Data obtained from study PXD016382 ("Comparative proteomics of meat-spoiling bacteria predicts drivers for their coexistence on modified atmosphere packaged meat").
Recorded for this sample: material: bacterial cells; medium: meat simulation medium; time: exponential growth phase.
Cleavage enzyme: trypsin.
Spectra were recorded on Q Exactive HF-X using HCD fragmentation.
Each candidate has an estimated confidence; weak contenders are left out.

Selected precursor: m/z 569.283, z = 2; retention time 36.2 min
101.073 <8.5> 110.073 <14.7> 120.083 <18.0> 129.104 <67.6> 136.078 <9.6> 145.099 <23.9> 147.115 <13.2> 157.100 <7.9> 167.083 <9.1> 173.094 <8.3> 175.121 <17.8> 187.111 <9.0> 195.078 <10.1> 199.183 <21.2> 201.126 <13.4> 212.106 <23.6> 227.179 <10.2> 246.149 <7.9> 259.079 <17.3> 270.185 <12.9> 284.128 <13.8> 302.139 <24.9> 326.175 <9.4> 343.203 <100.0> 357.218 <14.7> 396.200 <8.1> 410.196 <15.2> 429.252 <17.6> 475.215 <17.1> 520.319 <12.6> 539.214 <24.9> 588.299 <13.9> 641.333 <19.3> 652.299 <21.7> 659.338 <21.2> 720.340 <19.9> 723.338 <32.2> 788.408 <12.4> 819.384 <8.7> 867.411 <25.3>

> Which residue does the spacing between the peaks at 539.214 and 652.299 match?
The two peaks differ by 113.085; this matches leucine or isoleucine (L/I), residue mass 113.084.

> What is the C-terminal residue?
Arginine (R)

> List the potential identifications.
VSDIALGC[+57.0215]M[+15.9949]R [99%]

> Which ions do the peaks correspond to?
- y1, 175.121
- b2, 187.111
- b3-H2O, 284.128
- b3, 302.139
- y4-CH4SO, 475.215
- y4, 539.214
- y5-CH4SO, 588.299
- y5, 652.299
- y6-CH4SO, 659.338
- y6, 723.338

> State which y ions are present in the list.
y1, y4, y5 and y6.